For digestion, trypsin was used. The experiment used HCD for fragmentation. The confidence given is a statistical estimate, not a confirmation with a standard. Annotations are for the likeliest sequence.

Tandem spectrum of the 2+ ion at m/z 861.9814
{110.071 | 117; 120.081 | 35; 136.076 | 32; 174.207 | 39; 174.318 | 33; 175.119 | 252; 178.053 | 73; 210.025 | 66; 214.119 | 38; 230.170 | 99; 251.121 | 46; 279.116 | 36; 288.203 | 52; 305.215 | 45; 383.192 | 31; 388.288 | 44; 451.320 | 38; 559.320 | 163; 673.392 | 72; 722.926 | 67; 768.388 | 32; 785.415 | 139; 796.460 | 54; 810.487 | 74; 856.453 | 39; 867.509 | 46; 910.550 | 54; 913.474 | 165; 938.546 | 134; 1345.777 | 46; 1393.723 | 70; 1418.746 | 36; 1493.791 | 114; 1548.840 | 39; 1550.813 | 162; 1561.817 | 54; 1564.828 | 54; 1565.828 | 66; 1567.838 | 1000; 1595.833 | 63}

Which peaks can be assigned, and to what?
y1 at 175.119, y5 at 559.320, y7 at 785.415, y8 at 856.453, y9 at 913.474, y10 at 1345.777, y10²⁺ at 673.392, y11²⁺ at 722.926, y12²⁺ at 796.460, b2 at 279.116, b4 at 810.487, b5 at 867.509, b6 at 938.546, b12 at 1548.840, y7-NH3 at 768.388, a2 at 251.121, a6 at 910.550, internal PEGV at 383.192, imm F at 120.081, whole tag at 305.215

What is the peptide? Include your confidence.
1. MFVK[TMTpro]GAPEGVIDR [confident]

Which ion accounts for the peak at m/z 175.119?
Ion: y1. m/z: 175.119. Corresponds to the last residue (R), charge 1+.

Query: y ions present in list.
y1, y5, y7, y8, y9, y10, y11 and y12.

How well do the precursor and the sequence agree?
With a calculated m/z of 861.9802, the error comes to +1.4 ppm.

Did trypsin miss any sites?
The count is 1, after K4.